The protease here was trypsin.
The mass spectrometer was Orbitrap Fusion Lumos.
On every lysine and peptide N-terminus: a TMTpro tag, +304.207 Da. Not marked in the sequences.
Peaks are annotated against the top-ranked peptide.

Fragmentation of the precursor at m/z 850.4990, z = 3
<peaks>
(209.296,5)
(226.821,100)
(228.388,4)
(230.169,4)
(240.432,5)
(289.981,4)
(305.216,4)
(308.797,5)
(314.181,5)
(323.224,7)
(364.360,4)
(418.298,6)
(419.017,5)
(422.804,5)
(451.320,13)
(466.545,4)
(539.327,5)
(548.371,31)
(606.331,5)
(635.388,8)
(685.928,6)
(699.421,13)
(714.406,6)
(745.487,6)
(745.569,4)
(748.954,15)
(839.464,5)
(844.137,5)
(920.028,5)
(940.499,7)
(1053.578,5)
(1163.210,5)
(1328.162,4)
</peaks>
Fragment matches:
mz,ion
451.320,y1+
548.371,y2+
940.499,y5+
1053.578,y6+
418.298,b1+
635.388,b5++
699.421,b6++
748.954,b7++
920.028,b10++
Rank 1: IKQYQQVIDNYPK
Confidence in the match: 99%
PTMs: only the fixed ones
Chemical formula: C99[13C]21H192N22[15N]6O31
Calculated mass: 2548.4835 Da
Share of listed intensity explained: 33%
Cleavages seen: 8 of 12
Residues the ladder does not order: K2-Q5, D9-N10